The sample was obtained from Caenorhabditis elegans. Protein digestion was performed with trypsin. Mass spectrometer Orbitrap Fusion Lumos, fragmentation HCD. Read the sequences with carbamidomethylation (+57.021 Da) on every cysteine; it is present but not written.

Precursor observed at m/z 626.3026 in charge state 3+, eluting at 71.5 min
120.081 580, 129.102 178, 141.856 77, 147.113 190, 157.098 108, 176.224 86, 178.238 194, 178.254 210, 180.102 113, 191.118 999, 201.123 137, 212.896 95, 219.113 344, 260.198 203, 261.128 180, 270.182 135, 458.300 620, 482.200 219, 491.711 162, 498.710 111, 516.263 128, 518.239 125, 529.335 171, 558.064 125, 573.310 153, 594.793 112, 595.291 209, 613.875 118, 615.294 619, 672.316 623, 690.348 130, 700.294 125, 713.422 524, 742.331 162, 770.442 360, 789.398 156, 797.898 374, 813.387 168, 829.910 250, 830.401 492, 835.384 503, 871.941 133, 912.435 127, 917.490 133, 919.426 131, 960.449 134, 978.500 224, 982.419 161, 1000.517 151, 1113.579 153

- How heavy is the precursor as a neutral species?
  1875.886 Da, which is the difference m/z − 1.00728 multiplied by 3.

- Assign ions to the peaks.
  147.113 = y(1) +K, 260.198 = y(2) +L, 458.300 = y(4) +PT, 529.335 = y(5) +A, 713.422 = y(7) +PS, 770.442 = y(8) +G, 917.490 = y(9) +M(+15.99), 829.910 = y(16)^2, 219.113 = b(2) +AF, 813.387 = b(8), 129.102 = y(1)-H2O, 1000.517 = y(10)-CH4SO, 797.898 = y(16)-CH4SO^2, 191.118 = a(2), 120.081 = imm F

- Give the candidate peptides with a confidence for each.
  AFGSAHEIM(+15.99)M(+15.99)GPSAPTLK
Conf.: 99%

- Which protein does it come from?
  GRounDhog (Hedgehog-like family) (grd-14, O02153), residues 74 to 91.

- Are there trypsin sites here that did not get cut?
  Missed sites: 0.

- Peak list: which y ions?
  y1, y2, y4, y5, y7, y8, y9 and y16.

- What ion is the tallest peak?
  At m/z 191.118 the ion is a(2), which denotes the first 2 residues (AF), charge 1+, minus CO.